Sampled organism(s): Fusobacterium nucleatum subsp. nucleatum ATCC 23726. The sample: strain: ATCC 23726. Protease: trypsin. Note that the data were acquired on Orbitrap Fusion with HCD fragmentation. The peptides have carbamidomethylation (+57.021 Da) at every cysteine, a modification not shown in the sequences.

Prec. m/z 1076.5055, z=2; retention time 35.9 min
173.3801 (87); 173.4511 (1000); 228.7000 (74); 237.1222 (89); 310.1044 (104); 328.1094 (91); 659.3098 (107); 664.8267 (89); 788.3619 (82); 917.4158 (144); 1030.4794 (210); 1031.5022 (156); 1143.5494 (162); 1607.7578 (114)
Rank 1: (+26)-LDKEM(ox)EELLNAEEDTIAF (confidence 35%)
Measured neutral mass: 2150.996 Da
Peak labels: y2 = 237.1222, b5 = 659.3098, b11^2 = 664.8267, b6 = 788.3619, b8 = 1030.4794, b9 = 1143.5494